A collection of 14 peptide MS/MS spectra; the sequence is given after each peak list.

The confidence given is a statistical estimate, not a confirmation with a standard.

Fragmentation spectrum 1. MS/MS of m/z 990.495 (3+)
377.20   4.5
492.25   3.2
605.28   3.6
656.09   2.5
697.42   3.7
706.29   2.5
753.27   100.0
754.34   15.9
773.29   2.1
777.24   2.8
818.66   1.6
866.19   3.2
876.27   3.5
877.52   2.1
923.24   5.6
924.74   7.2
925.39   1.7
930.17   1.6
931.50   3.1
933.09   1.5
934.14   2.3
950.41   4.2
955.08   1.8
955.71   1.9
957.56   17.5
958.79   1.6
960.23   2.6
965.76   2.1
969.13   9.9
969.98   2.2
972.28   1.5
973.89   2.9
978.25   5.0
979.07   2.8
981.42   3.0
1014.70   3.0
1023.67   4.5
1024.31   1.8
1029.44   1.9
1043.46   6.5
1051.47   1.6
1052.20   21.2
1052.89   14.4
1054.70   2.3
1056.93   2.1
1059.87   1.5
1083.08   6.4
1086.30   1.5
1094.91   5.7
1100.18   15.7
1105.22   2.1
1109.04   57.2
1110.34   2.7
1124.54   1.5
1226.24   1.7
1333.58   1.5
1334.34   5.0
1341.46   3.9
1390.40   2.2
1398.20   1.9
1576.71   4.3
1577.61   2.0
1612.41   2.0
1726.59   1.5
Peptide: (tmt)-YVLTAVDGGGGGGGGEGGGGGGGAGLPPQQQR (probable, 90%)
Assigned peaks:
377.20  y6^2
492.25  b2
605.28  b3
656.09  y5
697.42  y16^2
706.29  b4
753.27  y6
754.34  y6 M+1
777.24  b5
931.50  b21^2
1043.46  b25-H2O^2
1051.47  y10
1052.20  b25^2
1100.18  b26-H2O^2
1109.04  b26^2
1333.58  b13
1334.34  b30^2
1576.71  b16
1577.61  b16 M+1

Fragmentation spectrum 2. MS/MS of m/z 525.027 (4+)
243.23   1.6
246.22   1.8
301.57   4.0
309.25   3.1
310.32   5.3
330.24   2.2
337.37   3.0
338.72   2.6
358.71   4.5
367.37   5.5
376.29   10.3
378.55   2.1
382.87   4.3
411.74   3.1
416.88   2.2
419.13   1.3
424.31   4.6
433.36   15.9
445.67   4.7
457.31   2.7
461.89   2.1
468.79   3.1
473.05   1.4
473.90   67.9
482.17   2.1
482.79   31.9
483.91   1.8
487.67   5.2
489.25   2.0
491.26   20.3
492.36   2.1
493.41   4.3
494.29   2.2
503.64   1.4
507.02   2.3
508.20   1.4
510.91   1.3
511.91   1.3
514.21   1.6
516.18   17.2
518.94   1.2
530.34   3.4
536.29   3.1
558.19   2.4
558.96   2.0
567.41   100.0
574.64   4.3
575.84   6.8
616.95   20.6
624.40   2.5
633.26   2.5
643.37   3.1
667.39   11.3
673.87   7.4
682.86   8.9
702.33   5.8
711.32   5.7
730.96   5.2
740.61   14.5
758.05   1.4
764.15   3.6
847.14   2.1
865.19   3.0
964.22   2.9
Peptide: (tmt)-NIC(cam)FTVWDVGGQDK(tmt) (secure, 99%)
Assigned peaks:
376.29  y1
433.36  b5^2
457.31  b2
473.90  y7^2 or b6-H2O^2
482.79  b6^2
491.26  y2
492.36  y2 M+1
567.41  y8^2
616.95  y9^2
667.39  y10^2
682.86  b9^2

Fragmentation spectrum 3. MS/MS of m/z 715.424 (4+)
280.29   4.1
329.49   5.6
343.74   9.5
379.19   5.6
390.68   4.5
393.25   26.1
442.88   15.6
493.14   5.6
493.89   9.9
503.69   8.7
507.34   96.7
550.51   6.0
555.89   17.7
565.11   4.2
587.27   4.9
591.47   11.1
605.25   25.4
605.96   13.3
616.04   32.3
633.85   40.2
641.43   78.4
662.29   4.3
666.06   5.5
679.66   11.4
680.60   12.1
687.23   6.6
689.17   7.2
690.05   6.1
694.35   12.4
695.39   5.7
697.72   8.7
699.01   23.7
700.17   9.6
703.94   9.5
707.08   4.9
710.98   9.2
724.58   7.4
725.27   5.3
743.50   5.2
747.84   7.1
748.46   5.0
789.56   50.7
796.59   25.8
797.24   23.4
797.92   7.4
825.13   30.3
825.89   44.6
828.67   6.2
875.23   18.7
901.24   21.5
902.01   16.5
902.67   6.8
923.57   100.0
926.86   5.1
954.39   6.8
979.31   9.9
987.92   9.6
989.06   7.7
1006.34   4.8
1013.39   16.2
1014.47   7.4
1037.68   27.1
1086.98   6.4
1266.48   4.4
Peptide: (tmt)-K(tmt)VVVEPVGPVDFQPETFRK(tmt) (secure, 99%)
Assigned peaks:
343.74  b2^2
393.25  b3^2
442.88  b4^2
507.34  b5^2
555.89  b6^2
587.27  b1
605.25  b7^2
616.04  y14^3
633.85  b8^2
641.43  y8^2
679.66  y3
699.01  y9^2
710.98  precursor-H2O^4
725.27  y17^3
748.46  y10^2
789.56  b11^2
797.24  y11^2
825.89  y12^2
875.23  y13^2
923.57  y14^2
987.92  y15^2
1037.68  y16^2
1086.98  y17^2

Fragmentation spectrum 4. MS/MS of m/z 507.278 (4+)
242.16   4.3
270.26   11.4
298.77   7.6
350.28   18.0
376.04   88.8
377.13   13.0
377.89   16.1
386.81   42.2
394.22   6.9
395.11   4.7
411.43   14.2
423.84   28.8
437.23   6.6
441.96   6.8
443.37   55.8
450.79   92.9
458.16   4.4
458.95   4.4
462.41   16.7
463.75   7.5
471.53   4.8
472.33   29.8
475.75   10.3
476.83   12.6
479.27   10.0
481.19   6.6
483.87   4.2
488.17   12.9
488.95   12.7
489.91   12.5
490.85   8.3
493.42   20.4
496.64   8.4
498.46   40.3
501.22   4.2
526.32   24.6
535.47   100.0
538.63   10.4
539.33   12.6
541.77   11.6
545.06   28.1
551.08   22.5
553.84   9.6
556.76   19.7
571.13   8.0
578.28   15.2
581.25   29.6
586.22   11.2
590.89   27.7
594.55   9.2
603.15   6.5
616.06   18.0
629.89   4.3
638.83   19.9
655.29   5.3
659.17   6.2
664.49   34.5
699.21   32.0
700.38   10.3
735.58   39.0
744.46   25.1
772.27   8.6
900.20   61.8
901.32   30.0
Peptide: (tmt)-VAEGIFETEAPGGYK(tmt) (secure, 99%)
Assigned peaks:
270.26  y2^2
298.77  y3^2
376.04  y1 or y5^2
411.43  y6^2
475.75  y7^2
488.17  b7^2
501.22  a3
526.32  y8^2
539.33  y2
578.28  y3-H2O
586.22  b4
590.89  y9^2
594.55  b9-H2O^2
629.89  b10-H2O^2
638.83  b10^2
655.29  y10-H2O^2
664.49  y10^2
699.21  b5
700.38  b5 M+1
735.58  b13-H2O^2
744.46  b13^2

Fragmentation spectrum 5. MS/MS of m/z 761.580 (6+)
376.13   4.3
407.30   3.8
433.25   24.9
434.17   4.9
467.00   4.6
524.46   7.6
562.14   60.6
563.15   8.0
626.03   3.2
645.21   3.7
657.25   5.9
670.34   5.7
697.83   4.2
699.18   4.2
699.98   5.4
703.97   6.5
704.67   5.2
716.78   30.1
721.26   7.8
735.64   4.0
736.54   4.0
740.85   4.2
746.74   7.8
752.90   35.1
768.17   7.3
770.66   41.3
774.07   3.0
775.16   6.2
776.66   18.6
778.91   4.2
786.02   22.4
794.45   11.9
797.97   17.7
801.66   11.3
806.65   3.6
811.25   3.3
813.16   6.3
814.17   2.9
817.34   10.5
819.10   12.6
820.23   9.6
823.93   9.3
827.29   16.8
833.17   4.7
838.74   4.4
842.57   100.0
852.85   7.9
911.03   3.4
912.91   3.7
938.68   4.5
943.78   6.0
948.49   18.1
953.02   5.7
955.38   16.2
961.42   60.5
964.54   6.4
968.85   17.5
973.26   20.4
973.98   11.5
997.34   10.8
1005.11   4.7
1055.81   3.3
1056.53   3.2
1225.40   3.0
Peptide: (tmt)-VAEQVGIDK(tmt)GDIPDLTQAPSSLMETLEQHLNTLEGK(tmt) (probable, 90%)
Assigned peaks:
376.13  y1
433.25  y2
434.17  y2 M+1
562.14  y3
563.15  y3 M+1
752.90  y18^3
776.66  y19^3 or y5
786.02  b11^2
819.10  y20^3
842.57  b12^2
948.49  b14^2
961.42  y24^3

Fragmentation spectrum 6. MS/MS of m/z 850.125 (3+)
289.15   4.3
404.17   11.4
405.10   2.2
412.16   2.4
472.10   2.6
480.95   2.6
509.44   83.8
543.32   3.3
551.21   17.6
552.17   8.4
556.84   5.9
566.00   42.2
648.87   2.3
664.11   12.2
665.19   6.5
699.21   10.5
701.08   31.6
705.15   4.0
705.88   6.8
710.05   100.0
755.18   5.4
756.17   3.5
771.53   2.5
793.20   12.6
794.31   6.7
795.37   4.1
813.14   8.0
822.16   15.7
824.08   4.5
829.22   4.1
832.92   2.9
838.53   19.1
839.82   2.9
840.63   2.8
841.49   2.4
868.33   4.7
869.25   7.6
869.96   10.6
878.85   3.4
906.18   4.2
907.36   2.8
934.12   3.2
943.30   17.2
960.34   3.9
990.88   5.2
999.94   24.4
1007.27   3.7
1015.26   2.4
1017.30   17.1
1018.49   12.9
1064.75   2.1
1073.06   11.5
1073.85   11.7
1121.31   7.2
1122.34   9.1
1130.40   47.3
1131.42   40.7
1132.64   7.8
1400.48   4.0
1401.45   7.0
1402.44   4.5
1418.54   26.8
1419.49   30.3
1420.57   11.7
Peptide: (tmt)-IEVGAFNGLPSLNTLELFDNR (secure, 99%)
Assigned peaks:
289.15  y2
404.17  y3
405.10  y3 M+1
472.10  b2
509.44  b8^2
543.32  a3
551.21  y4
552.17  y4 M+1
566.00  b9^2
648.87  b11-H2O^2
664.11  y5
665.19  y5 M+1
699.21  b5
710.05  y12^2
771.53  b13^2
793.20  y6
794.31  y6 M+1
822.16  b14^2
869.96  b15-NH3^2 or b15-H2O^2
906.18  y7
907.36  y7 M+1
943.30  b7-NH3 or b16^2
960.34  b7
999.94  b17^2
1007.27  y8
1017.30  b8
1018.49  b8 M+1
1073.06  b18^2
1121.31  y9
1130.40  b9 or b19^2
1418.54  y12

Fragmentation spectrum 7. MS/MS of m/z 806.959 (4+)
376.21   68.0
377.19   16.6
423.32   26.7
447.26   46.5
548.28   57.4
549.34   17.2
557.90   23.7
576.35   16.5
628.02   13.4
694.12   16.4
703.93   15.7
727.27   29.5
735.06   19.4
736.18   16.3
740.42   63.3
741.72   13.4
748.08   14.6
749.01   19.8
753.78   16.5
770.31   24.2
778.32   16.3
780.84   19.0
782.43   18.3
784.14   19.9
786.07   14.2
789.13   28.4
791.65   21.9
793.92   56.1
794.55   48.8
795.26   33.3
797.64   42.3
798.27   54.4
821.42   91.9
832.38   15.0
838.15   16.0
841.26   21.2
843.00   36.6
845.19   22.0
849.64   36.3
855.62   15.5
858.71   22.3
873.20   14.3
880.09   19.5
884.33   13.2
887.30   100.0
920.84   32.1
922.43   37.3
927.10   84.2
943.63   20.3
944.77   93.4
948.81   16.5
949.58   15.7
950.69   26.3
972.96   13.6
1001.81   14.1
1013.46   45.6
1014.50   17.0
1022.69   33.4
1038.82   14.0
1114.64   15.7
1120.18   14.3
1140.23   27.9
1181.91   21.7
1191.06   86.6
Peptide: (tmt)-TLHLPVSTTLSDVLDRVSDTPSITAK(tmt) (probable, 90%)
Assigned peaks:
376.21  y1
377.19  y1 M+1
423.32  y6^2
447.26  y2
548.28  y3
549.34  y3 M+1
748.08  b12^2
797.64  b13^2
855.62  b22^3
927.10  b24^3
950.69  b25^3
1140.23  b19^2
1191.06  b20^2

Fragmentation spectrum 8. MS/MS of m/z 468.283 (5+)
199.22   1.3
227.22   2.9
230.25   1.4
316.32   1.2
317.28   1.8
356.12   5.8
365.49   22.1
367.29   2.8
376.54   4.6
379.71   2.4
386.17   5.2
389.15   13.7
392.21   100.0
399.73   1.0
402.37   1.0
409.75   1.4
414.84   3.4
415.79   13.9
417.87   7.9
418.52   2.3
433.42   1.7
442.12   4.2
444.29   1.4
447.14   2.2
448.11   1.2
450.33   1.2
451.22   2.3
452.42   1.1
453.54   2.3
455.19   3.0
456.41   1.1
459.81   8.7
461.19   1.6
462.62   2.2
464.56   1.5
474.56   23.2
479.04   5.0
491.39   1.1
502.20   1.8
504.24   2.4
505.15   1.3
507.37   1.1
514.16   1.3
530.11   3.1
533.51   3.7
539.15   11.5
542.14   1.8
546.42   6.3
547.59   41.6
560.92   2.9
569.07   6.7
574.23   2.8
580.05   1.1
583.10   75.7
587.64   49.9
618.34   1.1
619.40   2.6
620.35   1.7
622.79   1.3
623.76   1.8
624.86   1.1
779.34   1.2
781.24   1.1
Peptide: (tmt)-VDRLDGAHAPELTK(tmt)K(tmt) (secure, 99%)
Assigned peaks:
365.49  b8^3
367.29  y2^2
389.15  b9^3
414.84  b5^2
417.87  y3^2
474.56  y4^2
539.15  y5^2
547.59  b8^2
583.10  b9^2
587.64  y6^2

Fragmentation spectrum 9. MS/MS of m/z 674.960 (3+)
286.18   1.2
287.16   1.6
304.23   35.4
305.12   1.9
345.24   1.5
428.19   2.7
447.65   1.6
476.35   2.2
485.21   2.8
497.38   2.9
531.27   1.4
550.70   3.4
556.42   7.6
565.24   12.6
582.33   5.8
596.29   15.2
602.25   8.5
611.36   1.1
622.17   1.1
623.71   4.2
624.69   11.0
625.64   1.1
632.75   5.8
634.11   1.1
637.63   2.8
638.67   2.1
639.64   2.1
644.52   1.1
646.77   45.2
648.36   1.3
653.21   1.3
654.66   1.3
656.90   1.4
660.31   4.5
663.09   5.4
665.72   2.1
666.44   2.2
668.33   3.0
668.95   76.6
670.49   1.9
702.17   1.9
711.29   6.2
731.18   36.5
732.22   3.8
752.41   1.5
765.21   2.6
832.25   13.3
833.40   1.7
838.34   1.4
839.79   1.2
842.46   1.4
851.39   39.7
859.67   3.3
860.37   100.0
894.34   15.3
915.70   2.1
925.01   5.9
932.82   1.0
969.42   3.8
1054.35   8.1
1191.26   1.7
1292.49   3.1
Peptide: (tmt)-DAGEYEC(cam)HTPNTDER (secure, 99%)
Assigned peaks:
304.23  y2
476.35  y8-H2O^2
485.21  y8^2
565.24  y9^2
596.29  b8^2
602.25  b4
646.77  b9^2
668.95  precursor-H2O^3
711.29  y11^2
731.18  y6
732.22  y6 M+1
765.21  b5
832.25  y7
833.40  y7 M+1
851.39  b13-H2O^2
860.37  b13^2
894.34  b6
925.01  b14^2
969.42  y8
1054.35  b7
1292.49  b9

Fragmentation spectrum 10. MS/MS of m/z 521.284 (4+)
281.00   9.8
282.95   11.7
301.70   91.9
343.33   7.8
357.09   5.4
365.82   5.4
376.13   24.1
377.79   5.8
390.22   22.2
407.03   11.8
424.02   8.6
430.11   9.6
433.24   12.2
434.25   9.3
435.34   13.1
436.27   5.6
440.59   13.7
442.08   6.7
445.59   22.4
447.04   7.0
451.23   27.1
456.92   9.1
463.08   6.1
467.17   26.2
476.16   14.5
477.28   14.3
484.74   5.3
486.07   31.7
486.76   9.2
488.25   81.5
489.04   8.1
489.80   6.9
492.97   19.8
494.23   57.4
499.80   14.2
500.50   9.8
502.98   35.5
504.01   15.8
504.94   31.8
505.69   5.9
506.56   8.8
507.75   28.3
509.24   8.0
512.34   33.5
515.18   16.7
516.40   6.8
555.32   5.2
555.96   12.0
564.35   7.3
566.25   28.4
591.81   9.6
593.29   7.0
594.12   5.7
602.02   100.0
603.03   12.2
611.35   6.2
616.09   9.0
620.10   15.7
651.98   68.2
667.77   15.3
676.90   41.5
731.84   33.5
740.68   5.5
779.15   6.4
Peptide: (tmt)-LC(cam)LYTAC(cam)AGIQPEK(tmt) (secure, 99%)
Assigned peaks:
301.70  y3^2
376.13  y1
486.07  y7^2
502.98  b2
504.01  b2 M+1
504.94  y2
555.96  b7^2
566.25  y8^2
591.81  b8^2
602.02  y3
603.03  y3 M+1
616.09  b3
620.10  b9^2
651.98  y10^2
667.77  b10-H2O^2
676.90  b10^2
731.84  b11-H2O^2
740.68  b11^2
779.15  b4

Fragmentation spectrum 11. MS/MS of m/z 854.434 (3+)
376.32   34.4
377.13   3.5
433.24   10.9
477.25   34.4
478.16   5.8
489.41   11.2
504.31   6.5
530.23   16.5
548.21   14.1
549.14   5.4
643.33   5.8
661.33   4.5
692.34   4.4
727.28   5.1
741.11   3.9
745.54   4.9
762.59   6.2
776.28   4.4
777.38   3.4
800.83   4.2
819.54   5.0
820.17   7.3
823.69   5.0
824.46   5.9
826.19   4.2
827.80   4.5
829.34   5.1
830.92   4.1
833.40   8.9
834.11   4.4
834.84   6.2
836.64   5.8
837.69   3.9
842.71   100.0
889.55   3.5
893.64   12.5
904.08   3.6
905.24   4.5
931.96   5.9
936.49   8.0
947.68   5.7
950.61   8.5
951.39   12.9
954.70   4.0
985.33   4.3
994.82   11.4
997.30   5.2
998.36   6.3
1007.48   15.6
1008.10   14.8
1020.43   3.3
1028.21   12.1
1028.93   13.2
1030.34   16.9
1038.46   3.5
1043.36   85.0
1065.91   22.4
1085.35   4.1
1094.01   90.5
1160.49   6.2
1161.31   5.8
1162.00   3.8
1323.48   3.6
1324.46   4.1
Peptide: (tmt)-ETFNLYYYEADFDLATK(tmt) (secure, 99%)
Assigned peaks:
376.32  y1
377.13  y1 M+1
477.25  y2
478.16  y2 M+1
530.23  y3-H2O
548.21  y3
549.14  y3 M+1
643.33  y4-H2O
661.33  y4
776.28  y5
893.64  b12^2
951.39  b13^2
1007.48  b14^2
1020.43  y7-H2O
1038.46  y7
1043.36  b15^2
1094.01  b16^2
1160.49  b7
1323.48  b8

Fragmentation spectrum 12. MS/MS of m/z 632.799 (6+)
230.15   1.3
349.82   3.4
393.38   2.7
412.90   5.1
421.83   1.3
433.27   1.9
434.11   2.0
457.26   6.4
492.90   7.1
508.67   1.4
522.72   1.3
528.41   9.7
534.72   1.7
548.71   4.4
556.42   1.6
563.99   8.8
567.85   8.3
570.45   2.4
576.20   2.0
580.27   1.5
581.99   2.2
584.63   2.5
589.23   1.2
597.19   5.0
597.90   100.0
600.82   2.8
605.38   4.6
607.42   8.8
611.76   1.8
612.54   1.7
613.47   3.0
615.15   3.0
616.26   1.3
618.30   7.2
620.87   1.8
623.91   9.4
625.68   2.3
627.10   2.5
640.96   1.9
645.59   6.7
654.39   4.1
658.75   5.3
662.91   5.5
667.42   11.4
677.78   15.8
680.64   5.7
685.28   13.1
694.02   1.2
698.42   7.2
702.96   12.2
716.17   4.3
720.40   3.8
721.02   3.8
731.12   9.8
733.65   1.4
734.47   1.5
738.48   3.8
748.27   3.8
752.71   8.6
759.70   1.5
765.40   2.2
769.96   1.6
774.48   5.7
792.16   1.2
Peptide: (tmt)-TPGAAASGAAAASEDGSC(cam)GC(cam)LPNPGTFEEC(cam)HRK(tmt) (probable, 90%)
Assigned peaks:
528.41  a4 or b11^2
563.99  b12^2
607.42  b13^2
698.42  b6
731.12  y16^3

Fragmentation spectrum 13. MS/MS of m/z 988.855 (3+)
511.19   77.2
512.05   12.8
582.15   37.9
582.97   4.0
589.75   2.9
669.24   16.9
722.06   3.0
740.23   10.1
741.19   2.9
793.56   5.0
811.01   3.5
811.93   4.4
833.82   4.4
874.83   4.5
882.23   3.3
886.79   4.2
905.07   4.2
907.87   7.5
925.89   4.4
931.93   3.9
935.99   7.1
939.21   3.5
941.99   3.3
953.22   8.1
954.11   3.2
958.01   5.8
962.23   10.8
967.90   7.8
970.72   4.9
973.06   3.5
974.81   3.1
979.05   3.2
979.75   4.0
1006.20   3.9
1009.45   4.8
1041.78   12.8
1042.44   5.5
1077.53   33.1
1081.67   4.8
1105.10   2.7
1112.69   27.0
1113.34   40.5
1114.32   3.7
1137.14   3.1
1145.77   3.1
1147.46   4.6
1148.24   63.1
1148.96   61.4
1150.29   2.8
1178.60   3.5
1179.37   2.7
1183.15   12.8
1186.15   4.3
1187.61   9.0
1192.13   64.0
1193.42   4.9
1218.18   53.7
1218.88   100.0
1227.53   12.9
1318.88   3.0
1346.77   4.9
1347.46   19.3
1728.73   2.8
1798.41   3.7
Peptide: (tmt)-FAAPVSGAQQPSASAGAAAAAAAAASAPAAPR (probable, 90%)
Assigned peaks:
511.19  y5
512.05  y5 M+1
582.15  y6
582.97  y6 M+1
669.24  y7
740.23  y8
741.19  y8 M+1
882.23  y10
962.23  b20-H2O^2 or b20-NH3^2
1041.78  b22^2
1077.53  b23^2
1113.34  b24^2
1148.24  b25^2
1183.15  b26-H2O^2
1192.13  b26^2
1227.53  b27^2
1347.46  b30^2

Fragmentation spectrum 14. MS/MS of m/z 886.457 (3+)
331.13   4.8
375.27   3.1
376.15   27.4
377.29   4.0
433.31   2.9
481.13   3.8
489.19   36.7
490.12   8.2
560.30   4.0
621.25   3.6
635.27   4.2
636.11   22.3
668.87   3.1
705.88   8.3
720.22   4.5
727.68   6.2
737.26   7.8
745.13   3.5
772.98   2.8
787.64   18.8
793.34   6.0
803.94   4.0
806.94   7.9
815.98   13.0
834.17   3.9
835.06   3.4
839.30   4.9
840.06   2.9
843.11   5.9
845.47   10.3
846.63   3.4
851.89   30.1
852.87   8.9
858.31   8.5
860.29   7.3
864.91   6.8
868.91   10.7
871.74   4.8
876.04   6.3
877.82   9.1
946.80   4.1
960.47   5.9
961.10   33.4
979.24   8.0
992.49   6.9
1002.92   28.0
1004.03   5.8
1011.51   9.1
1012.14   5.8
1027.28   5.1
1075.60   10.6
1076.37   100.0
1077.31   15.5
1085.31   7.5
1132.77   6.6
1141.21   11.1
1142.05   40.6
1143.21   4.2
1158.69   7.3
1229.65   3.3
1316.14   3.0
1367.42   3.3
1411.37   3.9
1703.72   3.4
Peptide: (tmt)-DLYQMSDSQLYEAFTFLK(tmt) (probable, 90%)
Assigned peaks:
376.15  y1
377.29  y1 M+1
489.19  y2
490.12  y2 M+1
621.25  b3
636.11  y3
705.88  b10^2
720.22  y4-NH3
737.26  y4
787.64  b11^2
851.89  b12^2
961.10  b14^2
1002.92  b15-H2O^2 or b15-NH3^2
1011.51  b15^2
1076.37  b16-H2O^2
1142.05  b17^2
1229.65  y8-H2O

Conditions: The sample comes from Mus musculus. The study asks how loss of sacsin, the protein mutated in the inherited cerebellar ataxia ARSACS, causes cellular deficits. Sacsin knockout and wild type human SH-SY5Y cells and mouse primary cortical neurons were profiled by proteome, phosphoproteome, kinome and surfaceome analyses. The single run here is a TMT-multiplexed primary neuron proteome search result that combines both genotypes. Digestion protease: trypsin. The method of fragmentation was CID. Fragment masses are of low resolution, good to about 0.5 m/z.